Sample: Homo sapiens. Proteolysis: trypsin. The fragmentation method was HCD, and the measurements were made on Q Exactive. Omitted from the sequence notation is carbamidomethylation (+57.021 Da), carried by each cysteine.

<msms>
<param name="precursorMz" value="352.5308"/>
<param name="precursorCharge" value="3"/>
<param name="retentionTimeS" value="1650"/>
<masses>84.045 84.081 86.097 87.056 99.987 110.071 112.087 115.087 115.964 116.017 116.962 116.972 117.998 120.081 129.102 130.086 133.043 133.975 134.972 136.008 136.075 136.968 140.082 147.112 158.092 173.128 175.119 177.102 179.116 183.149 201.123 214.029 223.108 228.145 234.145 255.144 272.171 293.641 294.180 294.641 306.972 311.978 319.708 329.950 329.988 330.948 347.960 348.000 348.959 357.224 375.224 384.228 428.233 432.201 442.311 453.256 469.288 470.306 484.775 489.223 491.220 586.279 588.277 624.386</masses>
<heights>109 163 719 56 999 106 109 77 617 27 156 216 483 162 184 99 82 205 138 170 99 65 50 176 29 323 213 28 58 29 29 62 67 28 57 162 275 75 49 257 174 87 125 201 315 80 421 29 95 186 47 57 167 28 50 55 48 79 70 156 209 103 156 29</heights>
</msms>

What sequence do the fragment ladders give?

Precursor m/z 352.5308, charge 3+, neutral mass 1054.571 Da.

y series, C-terminal end first, starting from the mass of water plus a proton (19.018):
y1 175.119: +156.101 = R
y2 272.171: +97.052 = P
y3 432.201: +160.030 = C(+57.02)
y4 489.223: +57.022 = G
y5 586.279: +97.056 = P
Whole peptide (MH+) minus the last y ion: 469.30 = a gap that this step does not resolve

b series, reading in from the N-terminus, initial value a proton (1.007):
b2 201.123: +200.116 = a gap that may be L/I + S, or T + V (this step gives no order)
b3 357.224: +156.101 = R
b4 470.306: +113.082 = L/I
b6 624.386: +154.080 = a gap that may be G + P (this step gives no order)
Going from the last b ion to the whole peptide (MH+ minus water): 413.18 = a gap that this step does not resolve

Partial sequence: (200.116 Da)RLPGCPR. L is written for L/I.

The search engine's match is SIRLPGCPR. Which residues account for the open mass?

- SI: calculated 200.116, observed 200.116
Whole peptide: calculated 1054.571 Da, measured 1054.571.

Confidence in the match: firm
Peaks accounted for: 86.097: imm L/I, 173.128: a2, 272.171: y2, 175.119: y1, 357.224: b3, 428.233: y7^2, 255.144: y2-17, 489.223: y4, 112.087: imm R-17, 586.279: y5, 133.043: imm C(cam), 470.306: b4, 293.641: y5^2, 484.775: y8^2, 179.116: b3^2, 442.311: a4, 158.092: y1-17, 624.386: b6, 201.123: b2, 432.201: y3